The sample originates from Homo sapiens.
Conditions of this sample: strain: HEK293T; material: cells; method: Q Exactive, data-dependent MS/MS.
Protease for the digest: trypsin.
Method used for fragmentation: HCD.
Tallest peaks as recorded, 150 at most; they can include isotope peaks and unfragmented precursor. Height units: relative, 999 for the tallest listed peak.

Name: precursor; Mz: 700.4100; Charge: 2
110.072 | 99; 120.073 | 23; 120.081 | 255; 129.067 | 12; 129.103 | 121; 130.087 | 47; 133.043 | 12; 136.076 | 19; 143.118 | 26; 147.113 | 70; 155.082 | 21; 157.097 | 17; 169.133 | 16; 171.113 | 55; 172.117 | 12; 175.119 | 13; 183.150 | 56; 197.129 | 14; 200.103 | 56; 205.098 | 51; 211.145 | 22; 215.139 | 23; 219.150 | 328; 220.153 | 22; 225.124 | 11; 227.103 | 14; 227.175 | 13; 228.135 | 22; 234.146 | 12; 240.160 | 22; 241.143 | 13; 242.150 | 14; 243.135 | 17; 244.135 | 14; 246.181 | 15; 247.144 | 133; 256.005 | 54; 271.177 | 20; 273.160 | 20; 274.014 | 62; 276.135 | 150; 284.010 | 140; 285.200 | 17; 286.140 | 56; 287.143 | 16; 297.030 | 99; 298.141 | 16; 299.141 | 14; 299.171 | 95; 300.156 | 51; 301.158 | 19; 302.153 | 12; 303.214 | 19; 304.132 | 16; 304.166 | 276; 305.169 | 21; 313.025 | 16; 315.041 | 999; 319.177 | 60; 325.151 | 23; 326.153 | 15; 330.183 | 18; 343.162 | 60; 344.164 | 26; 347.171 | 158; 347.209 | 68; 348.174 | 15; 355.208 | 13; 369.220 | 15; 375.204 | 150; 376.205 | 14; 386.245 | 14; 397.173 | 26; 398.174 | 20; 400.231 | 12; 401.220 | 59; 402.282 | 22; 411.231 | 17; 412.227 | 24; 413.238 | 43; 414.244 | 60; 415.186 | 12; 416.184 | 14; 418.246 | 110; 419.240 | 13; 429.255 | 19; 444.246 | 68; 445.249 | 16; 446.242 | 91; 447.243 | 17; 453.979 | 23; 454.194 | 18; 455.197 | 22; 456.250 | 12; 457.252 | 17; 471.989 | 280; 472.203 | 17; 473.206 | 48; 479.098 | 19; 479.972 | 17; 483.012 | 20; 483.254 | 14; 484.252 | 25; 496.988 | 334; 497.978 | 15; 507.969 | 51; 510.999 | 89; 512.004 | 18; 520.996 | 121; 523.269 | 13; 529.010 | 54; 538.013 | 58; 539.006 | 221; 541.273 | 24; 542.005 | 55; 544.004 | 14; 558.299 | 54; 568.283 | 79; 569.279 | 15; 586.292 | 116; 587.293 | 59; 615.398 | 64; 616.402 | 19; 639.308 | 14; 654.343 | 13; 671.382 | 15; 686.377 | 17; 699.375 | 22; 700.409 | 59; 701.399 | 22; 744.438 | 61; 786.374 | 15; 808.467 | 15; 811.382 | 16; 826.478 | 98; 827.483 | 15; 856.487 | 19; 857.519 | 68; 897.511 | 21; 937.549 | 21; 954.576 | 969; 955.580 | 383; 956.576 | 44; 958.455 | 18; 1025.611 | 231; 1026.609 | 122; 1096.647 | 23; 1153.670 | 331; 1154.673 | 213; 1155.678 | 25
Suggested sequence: VFGAAPLENVVRK - 99%
Mods: none
Chemical formula: C64H106N18O17
Monoisotopic mass: 1398.7983 Da
Mass error: +5.1 ppm
Matched intensity: 49%
Residues the ladder does not order: V1-F2, N9-V10
Peak annotations: {"147.113": "y1", "303.214": "y2", "402.282": "y3", "615.398": "y5", "744.438": "y6", "857.519": "y7", "954.576": "y8", "1025.611": "y9", "1096.647": "y10", "1153.670": "y11", "247.144": "b2", "304.166": "b3", "375.204": "b4", "446.242": "b5", "129.103": "y1-H2O", "130.087": "y1-NH3", "937.549": "y8-NH3", "219.150": "a2", "347.209": "a4", "418.246": "a5", "700.409": "precursor++", "200.103": "internal GAA", "276.135": "internal FGA", "325.151": "internal ENV-H2O", "343.162": "internal ENV", "347.171": "internal FGAA", "120.081": "imm(F)", "220.153": "a2 13C", "305.169": "b3 13C", "344.164": "internal ENV 13C", "348.174": "internal FGAA 13C", "376.205": "b4 13C", "447.243": "b5 13C", "616.402": "y5 13C", "955.580": "y8 13C", "956.576": "y8 13C2", "1026.609": "y9 13C", "1154.673": "y11 13C", "1155.678": "y11 13C2"}